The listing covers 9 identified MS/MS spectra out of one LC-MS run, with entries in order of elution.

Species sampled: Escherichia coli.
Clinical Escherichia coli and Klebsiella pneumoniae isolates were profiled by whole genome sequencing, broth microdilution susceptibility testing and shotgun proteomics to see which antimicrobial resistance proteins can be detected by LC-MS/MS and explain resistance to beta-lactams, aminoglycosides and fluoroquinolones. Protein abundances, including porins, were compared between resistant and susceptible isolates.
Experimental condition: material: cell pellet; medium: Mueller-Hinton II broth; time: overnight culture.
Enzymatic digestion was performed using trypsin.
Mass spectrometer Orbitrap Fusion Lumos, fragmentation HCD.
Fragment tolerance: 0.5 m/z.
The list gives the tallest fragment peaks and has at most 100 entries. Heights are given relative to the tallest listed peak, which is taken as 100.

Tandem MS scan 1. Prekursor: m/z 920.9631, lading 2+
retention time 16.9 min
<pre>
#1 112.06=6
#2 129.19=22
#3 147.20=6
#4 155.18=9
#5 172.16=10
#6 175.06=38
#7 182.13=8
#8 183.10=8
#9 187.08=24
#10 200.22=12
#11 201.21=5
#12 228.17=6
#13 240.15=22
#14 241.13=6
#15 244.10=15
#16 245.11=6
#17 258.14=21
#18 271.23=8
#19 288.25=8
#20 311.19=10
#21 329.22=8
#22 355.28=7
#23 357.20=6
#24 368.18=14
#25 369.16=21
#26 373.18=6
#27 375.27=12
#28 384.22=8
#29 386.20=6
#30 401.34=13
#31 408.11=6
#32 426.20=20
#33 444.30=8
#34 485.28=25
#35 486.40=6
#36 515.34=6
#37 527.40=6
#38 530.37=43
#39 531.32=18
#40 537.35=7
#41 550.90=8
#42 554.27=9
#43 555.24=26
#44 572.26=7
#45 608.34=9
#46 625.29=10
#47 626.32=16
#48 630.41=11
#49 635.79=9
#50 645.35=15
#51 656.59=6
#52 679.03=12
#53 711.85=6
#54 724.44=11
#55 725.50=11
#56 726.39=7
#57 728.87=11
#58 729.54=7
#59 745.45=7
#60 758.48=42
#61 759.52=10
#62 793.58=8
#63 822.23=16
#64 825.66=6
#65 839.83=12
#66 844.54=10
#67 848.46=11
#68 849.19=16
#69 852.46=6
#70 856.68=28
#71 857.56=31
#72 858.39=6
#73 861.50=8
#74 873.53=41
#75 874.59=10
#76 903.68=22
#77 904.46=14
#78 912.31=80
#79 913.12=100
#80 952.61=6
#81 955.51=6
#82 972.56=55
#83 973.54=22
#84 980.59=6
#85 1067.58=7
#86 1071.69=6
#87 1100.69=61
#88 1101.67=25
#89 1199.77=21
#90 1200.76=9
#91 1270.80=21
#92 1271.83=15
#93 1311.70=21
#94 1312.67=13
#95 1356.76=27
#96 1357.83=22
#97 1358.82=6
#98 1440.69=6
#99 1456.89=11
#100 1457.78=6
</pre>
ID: EQARPAAQQSEDELLR
Confidence in the match: confident
Molecular formula: C75H125N25O29; Precursor error: +2.2 ppm; Backbone bonds with an ion: 14 of 15
Peak identities:
175.06 → y1
288.25 → y2
401.34 → y3
530.37 → y4
645.35 → y5
861.50 → y7
630.41 → y11^2
1356.76 → y12
679.03 → y12^2
856.68 → y15^2
258.14 → b2
329.22 → b3
485.28 → b4
724.44 → b7
852.46 → b8
980.59 → b9
1067.58 → b10
1311.70 → b12
1440.69 → b13
271.23 → y2-17
384.22 → y3-17
240.15 → b2-18
311.19 → b3-18
554.27 → a5
625.29 → a6
952.61 → a9
912.31 → p-18^2
486.40 → b4 13C
531.32 → y4 13C
1312.67 → b12 13C
1357.83 → y12 13C

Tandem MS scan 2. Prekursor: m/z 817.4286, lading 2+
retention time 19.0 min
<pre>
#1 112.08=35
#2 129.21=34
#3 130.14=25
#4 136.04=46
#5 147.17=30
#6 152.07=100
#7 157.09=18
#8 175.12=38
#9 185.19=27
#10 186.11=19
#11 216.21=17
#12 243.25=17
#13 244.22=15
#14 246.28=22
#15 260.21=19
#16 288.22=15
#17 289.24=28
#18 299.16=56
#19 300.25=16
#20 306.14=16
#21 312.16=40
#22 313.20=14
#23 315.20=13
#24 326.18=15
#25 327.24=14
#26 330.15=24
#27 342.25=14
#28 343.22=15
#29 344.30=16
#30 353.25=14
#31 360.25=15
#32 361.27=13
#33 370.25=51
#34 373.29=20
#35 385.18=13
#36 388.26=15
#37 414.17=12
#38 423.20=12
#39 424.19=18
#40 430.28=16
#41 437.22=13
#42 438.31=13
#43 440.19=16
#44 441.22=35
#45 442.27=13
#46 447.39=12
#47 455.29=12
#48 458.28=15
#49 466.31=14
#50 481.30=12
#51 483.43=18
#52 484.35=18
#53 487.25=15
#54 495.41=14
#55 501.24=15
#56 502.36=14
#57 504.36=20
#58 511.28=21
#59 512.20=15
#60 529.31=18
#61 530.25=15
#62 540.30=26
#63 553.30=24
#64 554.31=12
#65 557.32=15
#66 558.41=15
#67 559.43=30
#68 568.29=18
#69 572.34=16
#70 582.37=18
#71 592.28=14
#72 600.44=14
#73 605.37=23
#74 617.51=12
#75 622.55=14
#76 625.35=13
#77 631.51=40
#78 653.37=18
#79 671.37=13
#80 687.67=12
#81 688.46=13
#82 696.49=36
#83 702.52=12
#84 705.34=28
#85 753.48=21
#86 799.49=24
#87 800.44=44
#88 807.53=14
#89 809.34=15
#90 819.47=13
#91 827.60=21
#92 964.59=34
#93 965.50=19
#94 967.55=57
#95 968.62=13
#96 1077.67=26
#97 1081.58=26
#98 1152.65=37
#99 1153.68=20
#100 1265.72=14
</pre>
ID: AGNTNVIHMHGELLK
Confidence in the match: confident
Molecular formula: C70H116N22O21S; Precursor error: +1.2 ppm; Backbone bonds with an ion: 12 of 14
Peak identities:
147.17 → y1
260.21 → y2
373.29 → y3
502.36 → y4
559.43 → y5
696.49 → y6
827.60 → y7
964.59 → y8
1077.67 → y9
753.48 → y13^2
344.30 → b4
458.28 → b5
557.32 → b6
807.53 → b8
631.51 → b12^2
326.18 → b4-18
440.19 → b5-18
441.22 → b5-17
540.30 → b6-17
653.37 → b7-17
430.28 → a5
529.31 → a6
129.21 → b2 or y1-18
243.25 → b3 or y2-17
442.27 → b5-17 13C
965.50 → y8 13C

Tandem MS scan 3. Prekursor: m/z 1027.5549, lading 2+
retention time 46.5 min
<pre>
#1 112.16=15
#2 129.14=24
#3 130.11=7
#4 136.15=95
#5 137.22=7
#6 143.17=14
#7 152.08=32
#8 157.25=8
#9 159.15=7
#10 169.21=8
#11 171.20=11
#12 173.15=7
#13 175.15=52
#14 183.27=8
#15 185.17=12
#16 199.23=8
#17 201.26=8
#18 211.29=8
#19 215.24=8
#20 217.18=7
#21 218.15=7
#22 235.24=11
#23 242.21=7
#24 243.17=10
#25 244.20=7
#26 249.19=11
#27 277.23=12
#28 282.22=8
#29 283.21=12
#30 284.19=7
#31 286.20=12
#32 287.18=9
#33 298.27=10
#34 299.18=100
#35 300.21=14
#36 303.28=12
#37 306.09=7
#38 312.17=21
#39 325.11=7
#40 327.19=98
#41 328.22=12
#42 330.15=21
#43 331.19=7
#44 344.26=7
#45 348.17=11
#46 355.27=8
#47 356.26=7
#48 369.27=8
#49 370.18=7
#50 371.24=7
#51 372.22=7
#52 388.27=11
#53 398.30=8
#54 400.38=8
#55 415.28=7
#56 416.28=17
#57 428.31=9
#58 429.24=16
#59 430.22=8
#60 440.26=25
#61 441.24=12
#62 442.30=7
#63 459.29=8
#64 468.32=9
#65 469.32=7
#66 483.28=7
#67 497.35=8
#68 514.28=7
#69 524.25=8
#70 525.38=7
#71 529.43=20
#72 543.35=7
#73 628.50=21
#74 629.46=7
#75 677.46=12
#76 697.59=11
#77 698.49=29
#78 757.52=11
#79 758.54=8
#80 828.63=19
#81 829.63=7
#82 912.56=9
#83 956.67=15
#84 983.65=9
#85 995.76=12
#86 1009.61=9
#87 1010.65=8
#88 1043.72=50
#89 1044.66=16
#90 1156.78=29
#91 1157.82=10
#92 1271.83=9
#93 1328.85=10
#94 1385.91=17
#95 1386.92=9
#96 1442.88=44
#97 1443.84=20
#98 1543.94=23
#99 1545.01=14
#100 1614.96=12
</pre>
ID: YYLATGGGDISQAEVLLKR
Confidence in the match: confident
Molecular formula: C92H148N24O29; Precursor error: +5.3 ppm; Backbone bonds with an ion: 17 of 18
Peak identities:
175.15 → y1
303.28 → y2
416.28 → y3
529.43 → y4
628.50 → y5
757.52 → y6
828.63 → y7
956.67 → y8
1043.72 → y9
1156.78 → y10
1271.83 → y11
1328.85 → y12
1385.91 → y13
1442.88 → y14
1543.94 → y15
1614.96 → y16
327.19 → b2
440.26 → b3
157.25 → y1-18
286.20 → y2-17
398.30 → y3-18
299.18 → a2
483.28 → a4
698.49 → a7
629.46 → y5 13C
829.63 → y7 13C
1044.66 → y9 13C
1157.82 → y10 13C
1386.92 → y13 13C
1443.84 → y14 13C
1545.01 → y15 13C

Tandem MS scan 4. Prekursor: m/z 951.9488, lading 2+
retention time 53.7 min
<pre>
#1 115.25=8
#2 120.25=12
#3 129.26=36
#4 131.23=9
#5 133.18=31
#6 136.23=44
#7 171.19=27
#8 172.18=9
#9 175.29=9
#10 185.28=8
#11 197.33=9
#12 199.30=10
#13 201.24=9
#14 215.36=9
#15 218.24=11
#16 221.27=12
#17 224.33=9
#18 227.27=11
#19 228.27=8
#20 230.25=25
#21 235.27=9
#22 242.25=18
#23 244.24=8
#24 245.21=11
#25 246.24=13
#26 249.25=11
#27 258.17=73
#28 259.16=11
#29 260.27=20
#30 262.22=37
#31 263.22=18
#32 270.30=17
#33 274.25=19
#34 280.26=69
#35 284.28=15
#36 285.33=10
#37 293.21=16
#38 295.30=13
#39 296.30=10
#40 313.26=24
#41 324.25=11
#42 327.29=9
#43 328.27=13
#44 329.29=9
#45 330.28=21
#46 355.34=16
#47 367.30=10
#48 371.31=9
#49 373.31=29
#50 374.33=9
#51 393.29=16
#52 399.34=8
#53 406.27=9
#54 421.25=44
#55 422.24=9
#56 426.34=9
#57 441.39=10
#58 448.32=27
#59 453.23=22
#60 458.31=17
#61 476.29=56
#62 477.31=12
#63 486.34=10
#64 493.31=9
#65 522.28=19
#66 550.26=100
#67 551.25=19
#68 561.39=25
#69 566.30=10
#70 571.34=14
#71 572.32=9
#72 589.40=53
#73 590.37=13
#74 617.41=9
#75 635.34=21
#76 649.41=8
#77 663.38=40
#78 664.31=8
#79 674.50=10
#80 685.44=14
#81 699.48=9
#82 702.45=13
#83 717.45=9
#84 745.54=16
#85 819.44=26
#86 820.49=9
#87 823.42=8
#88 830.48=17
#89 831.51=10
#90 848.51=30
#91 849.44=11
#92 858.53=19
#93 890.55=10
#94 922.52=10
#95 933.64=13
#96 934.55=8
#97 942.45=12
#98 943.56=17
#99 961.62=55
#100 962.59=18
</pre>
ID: MKLPGSAYIPC(cam)YEIC(cam)T
Confidence in the match: confident
Molecular formula: C84H131N19O25S3; Precursor error: +5.5 ppm; Backbone bonds with an ion: 8 of 15
Peak identities:
120.25 → y1
280.26 → y2
393.29 → y3
522.28 → y4
942.45 → y7
260.27 → b2
373.31 → b3
848.51 → b8
961.62 → b9
242.25 → b2-18
355.34 → b3-18
830.48 → b8-18
685.44 → b7 or y5
136.23 → immonium Y
374.33 → b3 13C
849.44 → b8 13C
962.59 → b9 13C

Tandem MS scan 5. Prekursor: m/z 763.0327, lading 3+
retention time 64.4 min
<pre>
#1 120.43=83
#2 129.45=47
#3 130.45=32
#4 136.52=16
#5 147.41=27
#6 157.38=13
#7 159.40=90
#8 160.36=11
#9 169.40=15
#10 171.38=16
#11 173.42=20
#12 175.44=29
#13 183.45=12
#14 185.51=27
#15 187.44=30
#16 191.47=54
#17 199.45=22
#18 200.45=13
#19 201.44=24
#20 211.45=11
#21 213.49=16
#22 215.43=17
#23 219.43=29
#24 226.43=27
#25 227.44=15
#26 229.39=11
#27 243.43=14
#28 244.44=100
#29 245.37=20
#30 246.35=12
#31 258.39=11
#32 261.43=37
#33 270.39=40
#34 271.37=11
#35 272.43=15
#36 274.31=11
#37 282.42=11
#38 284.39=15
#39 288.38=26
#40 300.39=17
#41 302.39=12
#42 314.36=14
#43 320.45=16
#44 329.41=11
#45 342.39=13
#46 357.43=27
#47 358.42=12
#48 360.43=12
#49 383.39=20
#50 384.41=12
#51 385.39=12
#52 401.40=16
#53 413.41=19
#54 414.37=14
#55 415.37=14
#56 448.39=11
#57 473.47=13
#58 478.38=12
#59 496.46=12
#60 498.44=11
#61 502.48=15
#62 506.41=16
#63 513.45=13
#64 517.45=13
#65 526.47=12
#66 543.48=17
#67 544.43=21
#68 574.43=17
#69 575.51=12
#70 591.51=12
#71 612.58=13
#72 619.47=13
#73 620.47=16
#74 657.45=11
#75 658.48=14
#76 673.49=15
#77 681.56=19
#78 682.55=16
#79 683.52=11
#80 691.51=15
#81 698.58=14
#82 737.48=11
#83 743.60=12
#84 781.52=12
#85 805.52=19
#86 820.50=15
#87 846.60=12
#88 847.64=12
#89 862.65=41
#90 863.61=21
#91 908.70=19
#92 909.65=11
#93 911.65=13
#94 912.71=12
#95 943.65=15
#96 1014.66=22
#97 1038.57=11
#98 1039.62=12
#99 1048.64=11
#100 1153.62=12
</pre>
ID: AFFGDKATAENSWGFDWLPK
Confidence in the match: confident
Molecular formula: C109H147N25O30; Precursor error: +0.7 ppm; Backbone bonds with an ion: 8 of 19
Peak identities:
147.41 → y1
244.44 → y2
357.43 → y3
543.48 → y4
658.48 → y5
862.65 → y7
219.43 → b2
620.47 → b12^2
191.47 → a2
120.43 → immonium F
159.40 → immonium W
863.61 → y7 13C

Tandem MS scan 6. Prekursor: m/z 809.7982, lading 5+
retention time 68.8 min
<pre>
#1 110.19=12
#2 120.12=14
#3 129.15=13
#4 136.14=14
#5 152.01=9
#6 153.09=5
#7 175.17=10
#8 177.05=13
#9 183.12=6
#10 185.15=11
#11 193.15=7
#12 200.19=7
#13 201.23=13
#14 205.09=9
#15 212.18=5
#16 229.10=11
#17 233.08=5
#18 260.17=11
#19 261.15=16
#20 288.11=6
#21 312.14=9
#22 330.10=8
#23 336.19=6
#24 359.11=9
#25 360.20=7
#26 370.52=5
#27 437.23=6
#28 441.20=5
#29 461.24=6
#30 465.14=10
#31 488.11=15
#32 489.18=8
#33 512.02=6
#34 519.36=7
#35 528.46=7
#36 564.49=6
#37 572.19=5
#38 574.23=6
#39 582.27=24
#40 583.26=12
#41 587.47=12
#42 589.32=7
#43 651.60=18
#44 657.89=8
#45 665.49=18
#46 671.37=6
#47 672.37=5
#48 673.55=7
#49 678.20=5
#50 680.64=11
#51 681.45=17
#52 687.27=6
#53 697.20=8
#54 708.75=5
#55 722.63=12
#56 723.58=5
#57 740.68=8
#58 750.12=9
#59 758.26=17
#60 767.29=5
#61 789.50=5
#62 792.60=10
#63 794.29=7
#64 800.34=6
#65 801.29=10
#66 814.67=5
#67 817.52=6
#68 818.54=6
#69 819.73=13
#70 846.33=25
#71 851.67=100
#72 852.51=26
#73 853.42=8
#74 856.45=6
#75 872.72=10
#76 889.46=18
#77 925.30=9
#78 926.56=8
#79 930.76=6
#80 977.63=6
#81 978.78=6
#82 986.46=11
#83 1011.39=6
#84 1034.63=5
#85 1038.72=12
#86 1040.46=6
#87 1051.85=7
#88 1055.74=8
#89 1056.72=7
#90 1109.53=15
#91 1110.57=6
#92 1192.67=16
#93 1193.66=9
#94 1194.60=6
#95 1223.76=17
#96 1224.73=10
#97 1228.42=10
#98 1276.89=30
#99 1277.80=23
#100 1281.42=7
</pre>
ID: GFMEVETPMMQVIPGGASARPFITHHNALDLDMYLR
Confidence in the match: probable
Molecular formula: C179H278N48O51S4; Precursor error: +0.7 ppm; Backbone bonds with an ion: 16 of 35
Peak identities:
175.17 → y1
288.11 → y2
582.27 → y4
697.20 → y5
925.30 → y7
1038.72 → y8
1109.53 → y9
1223.76 → y10
856.45 → y14^2
1228.42 → y22^2
1276.89 → y23^2
851.67 → y23^3
205.09 → b2
336.19 → b3
465.14 → b4
794.29 → b7
1281.42 → b11
177.05 → a2
110.19 → immonium H
120.12 → immonium F
136.14 → immonium Y
583.26 → y4 13C
1110.57 → y9 13C
1224.73 → y10 13C

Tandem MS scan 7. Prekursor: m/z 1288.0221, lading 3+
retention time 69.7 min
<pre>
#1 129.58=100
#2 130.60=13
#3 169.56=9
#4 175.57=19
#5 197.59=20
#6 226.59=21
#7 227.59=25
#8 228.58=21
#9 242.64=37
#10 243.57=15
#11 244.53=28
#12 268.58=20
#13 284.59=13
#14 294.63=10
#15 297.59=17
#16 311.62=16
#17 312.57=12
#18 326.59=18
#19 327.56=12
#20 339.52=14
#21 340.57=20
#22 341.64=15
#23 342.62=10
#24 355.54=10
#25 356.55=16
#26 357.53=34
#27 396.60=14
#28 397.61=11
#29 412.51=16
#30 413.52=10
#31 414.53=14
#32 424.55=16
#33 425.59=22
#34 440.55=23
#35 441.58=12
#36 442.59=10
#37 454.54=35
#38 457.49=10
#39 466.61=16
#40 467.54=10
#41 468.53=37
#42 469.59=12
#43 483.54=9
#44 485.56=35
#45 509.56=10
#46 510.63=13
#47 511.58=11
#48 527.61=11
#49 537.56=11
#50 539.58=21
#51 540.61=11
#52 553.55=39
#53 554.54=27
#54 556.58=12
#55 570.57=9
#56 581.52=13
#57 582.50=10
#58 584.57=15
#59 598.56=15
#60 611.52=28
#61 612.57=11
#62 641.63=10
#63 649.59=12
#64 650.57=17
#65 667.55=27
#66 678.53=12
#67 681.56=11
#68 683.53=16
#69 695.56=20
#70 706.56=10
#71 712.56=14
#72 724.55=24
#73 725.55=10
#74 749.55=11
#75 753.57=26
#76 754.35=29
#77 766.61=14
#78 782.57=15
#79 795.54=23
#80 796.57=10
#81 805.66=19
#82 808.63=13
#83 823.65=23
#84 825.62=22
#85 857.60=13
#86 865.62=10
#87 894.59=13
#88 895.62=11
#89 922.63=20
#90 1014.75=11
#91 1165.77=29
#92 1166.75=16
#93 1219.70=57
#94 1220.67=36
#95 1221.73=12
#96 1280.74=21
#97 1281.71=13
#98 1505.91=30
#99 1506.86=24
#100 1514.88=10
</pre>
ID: AGLNEINLPELQAGSSIMPAKVNPVVPEVVNQVC(cam)FK
Confidence in the match: probable
Molecular formula: C171H281N45O52S2; Precursor error: +7.1 ppm; Backbone bonds with an ion: 14 of 35
Peak identities:
454.54 → y3
553.55 → y4
681.56 → y5
795.54 → y6
894.59 → y7
1219.70 → y10
1514.88 → y13
242.64 → b3
356.55 → b4
485.56 → b5
598.56 → b6
712.56 → b7
825.62 → b8
922.63 → b9
468.53 → b5-17
581.52 → b6-17
695.56 → b7-17
808.63 → b8-17
469.59 → b5-17 13C
796.57 → y6 13C
1220.67 → y10 13C

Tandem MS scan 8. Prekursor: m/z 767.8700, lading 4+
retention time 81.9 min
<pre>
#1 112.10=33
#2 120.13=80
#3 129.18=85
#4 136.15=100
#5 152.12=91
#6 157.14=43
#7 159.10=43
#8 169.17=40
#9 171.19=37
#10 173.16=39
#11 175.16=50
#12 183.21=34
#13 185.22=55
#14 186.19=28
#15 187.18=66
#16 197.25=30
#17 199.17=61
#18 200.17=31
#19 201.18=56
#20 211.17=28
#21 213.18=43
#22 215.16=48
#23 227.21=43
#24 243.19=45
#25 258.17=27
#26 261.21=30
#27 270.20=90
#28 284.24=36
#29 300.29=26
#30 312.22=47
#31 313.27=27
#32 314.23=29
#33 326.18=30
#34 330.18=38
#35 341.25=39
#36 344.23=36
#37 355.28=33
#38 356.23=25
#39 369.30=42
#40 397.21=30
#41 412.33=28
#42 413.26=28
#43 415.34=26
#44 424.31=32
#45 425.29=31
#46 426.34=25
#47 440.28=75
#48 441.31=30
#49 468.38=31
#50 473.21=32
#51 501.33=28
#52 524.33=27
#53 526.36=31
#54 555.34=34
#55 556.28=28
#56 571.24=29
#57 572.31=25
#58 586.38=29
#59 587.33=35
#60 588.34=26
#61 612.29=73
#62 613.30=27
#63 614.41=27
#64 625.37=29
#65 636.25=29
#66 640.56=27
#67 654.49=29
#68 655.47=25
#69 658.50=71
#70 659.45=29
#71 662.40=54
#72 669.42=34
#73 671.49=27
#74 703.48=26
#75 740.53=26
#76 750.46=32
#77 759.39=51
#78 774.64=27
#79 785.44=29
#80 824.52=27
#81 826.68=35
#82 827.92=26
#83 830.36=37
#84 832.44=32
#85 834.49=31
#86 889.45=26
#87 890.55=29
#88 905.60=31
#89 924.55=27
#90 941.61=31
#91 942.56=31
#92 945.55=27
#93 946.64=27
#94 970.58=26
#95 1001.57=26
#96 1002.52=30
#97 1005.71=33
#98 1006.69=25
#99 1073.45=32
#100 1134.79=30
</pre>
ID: GVIVAM(ox)TLEEAEAAVHDMLAGNAFGDAGHR
Confidence in the match: probable
Other contenders: GVIVAMTLEEAEAAVHDM(ox)LAGNAFGDAGHR (unlikely)
The doubt is over which residue is modified.
Molecular formula: C130H206N38O44S2; Precursor error: +0.6 ppm; Backbone bonds with an ion: 14 of 29
Peak identities for the first candidate:
175.16 → y1
312.22 → y2
555.34 → y5
612.29 → y6
759.39 → y7
830.36 → y8
1001.57 → y10
501.33 → y10^2
834.49 → y16^2
905.60 → y18^2
1005.71 → y20^2
1134.79 → y22^2
157.14 → b2
270.20 → b3
587.33 → b6
129.18 → a2
412.33 → a5
369.30 → b4 or y3
440.28 → y4 or b5
120.13 → immonium F
613.30 → y6 13C

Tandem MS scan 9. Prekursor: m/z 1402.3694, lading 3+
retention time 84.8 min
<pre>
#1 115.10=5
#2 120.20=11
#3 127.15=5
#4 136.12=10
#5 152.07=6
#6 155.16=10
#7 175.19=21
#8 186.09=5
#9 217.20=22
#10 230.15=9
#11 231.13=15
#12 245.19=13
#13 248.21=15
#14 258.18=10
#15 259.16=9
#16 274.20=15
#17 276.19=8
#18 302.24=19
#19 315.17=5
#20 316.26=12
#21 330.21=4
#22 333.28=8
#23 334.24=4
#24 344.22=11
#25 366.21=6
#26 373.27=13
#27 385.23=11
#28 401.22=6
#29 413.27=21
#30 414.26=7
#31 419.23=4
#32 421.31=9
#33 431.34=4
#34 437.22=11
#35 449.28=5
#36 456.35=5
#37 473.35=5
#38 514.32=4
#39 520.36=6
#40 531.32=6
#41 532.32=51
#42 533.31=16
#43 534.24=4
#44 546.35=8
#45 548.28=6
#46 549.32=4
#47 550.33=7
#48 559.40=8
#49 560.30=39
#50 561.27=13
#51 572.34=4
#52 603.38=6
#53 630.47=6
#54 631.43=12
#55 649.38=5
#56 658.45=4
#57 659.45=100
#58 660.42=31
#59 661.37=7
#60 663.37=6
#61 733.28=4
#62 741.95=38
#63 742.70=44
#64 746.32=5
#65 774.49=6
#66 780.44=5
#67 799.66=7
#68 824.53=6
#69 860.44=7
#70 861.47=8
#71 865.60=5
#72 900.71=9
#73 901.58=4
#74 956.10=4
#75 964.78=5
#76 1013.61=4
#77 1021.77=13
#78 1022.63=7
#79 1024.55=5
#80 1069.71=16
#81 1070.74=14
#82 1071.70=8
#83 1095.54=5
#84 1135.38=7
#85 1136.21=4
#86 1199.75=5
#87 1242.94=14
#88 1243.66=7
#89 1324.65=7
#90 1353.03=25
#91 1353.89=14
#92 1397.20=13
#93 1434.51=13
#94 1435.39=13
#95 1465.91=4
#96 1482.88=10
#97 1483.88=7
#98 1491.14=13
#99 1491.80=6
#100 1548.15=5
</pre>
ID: QFGPFVSDYAILYGYSQQVNQAMDSGLRPVVDSVNAIR
Confidence in the match: confident
Molecular formula: C188H286N50O58S; Precursor error: +4.2 ppm; Backbone bonds with an ion: 14 of 37
Peak identities:
175.19 → y1
473.35 → y4
572.34 → y5
659.45 → y6
774.49 → y7
437.22 → y8^2
1069.71 → y10
1482.88 → y14
741.95 → y14^2
900.71 → y17^2
1021.77 → y19^2
1135.38 → y21^2
1242.94 → y23^2
276.19 → b2
333.28 → b3
456.35 → y4-17
1465.91 → y14-17
258.18 → b2-18
315.17 → b3-18
316.26 → b3-17
413.27 → b4-17
559.40 → b5-18
560.30 → b5-17
658.45 → b6-18
746.32 → b7-17
860.44 → b8-18
1024.55 → b9-17
1095.54 → b10-17
248.21 → a2
1353.03 → y25^2 or b24-18^2
1434.51 → y26^2 or b26^2
1491.14 → y27^2 or b27^2
120.20 → immonium F
136.12 → immonium Y
414.26 → b4-17 13C
561.27 → b5-17 13C
660.42 → y6 13C
1483.88 → y14 13C